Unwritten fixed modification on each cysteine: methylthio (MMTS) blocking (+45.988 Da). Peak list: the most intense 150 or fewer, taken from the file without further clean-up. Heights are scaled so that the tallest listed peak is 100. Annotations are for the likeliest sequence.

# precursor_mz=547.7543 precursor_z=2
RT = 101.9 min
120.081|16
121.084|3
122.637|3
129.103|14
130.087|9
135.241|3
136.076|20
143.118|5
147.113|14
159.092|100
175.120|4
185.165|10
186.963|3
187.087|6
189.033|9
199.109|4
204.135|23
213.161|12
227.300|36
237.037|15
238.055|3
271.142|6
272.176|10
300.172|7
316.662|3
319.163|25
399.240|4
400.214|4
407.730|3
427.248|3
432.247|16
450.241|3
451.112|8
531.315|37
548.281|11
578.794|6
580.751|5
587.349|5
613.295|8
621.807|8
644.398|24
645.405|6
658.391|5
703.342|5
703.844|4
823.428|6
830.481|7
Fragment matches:
129.10 → y1-H2O
130.09 → y1-NH3
147.11 → y1
159.09 → Imm-W
185.17 → int. IV-CO
204.14 → y2
213.16 → int. IV
237.04 → a2
272.18 → int. WI-CO
300.17 → int. WI
319.16 → y3
399.24 → int. WIV
432.25 → y4
451.11 → b3
531.32 → y5
644.40 → y6
645.41 → y6 M+1
830.48 → y7
First choice: DCWIVIDGK
Estimated confidence: 0.99
Mods: only the fixed ones; Monoisotopic mass: 1093.4936 Da; Precursor error: +0.4 ppm; Intensity explained: 63%; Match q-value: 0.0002; Measured neutral mass: 1093.494 Da; Order not fixed by the main ion series: D1-C2

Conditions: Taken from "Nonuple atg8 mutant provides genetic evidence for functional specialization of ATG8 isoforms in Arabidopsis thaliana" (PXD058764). Species of origin: Arabidopsis thaliana. The sample: strain: Col-0; material: seedlings, 7-day-old; extract: streptavidin pull-down of biotinylated proteins, on-bead trypsin digest. Protease used: trypsin. These are HCD spectra acquired on Orbitrap Exploris 480.